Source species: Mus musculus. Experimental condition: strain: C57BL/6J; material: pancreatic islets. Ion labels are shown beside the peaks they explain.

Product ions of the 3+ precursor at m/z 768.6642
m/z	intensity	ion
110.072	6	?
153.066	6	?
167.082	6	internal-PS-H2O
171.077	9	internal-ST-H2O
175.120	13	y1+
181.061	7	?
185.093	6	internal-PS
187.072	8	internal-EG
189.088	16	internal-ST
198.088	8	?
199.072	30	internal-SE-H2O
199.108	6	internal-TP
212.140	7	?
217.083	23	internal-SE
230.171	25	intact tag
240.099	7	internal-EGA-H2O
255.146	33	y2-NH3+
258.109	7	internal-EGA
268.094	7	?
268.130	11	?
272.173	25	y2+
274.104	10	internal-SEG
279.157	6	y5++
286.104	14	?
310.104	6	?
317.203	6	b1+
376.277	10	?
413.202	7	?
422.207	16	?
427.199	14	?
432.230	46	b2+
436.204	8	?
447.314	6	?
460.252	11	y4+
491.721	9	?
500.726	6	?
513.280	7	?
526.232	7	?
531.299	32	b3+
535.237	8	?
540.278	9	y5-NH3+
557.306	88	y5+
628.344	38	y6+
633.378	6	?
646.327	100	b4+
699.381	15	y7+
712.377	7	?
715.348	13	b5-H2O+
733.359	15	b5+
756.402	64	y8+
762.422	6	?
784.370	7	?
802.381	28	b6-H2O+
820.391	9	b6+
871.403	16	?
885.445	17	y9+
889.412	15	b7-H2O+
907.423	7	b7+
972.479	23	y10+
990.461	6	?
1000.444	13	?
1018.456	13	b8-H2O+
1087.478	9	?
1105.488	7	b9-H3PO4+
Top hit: (tmt)-SDVDSSSES(ph)ESEGAAPSTPR
Certainty: 0.80
Competing matches: (tmt)-SDVDSSS(ph)ESESEGAAPSTPR - 0.15
Same sequence; the site is what is uncertain.
Protein match: Treacle protein (Tcof1, O08784)
Observed mass: 2302.971 Da